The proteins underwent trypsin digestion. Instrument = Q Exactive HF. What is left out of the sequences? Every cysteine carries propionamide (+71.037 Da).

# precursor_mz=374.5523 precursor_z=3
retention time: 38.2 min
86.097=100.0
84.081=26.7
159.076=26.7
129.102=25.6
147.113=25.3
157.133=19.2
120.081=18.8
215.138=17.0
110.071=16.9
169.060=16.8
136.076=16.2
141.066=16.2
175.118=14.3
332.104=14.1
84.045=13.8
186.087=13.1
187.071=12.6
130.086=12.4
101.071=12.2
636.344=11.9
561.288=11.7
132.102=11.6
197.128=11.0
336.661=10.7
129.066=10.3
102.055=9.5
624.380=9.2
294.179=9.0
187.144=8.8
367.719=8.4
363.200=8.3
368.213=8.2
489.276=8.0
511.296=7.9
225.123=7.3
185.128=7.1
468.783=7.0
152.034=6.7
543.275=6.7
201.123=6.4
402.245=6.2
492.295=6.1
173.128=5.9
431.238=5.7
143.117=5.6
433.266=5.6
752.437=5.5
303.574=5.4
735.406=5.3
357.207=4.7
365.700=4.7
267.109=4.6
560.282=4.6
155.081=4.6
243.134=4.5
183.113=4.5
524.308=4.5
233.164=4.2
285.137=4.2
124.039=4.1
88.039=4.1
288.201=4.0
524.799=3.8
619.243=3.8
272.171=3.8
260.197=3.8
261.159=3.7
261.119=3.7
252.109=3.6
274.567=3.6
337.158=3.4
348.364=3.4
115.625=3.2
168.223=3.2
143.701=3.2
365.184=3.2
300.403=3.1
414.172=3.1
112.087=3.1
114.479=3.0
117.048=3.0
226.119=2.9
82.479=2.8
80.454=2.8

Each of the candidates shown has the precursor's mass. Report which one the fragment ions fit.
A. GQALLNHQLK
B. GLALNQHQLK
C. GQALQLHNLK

(C)
Count the b and y ions that match: 6 for A, 2 for B and 8 for C.

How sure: very strong, 99%
Fragment assignments: imm(Q-NH3) at 84.05 | imm(K-NH3) at 84.08 | imm(L/I) at 86.10 | imm(Q) at 101.07 | imm(H) at 110.07 | y1-H2O at 129.10 | y1-NH3 at 130.09 | y1 at 147.11 | b2-NH3 at 169.06 | b2 at 186.09 | y2 at 260.20 | y3-NH3 at 357.21 | b7-H2O²⁺ at 365.70 | y6-NH3²⁺ at 368.21 | y7²⁺ at 433.27 | y8²⁺ at 468.78 | internal-LQLH at 492.30 | y4 at 511.30 | y5 at 624.38 | y6-NH3 at 735.41 | y6 at 752.44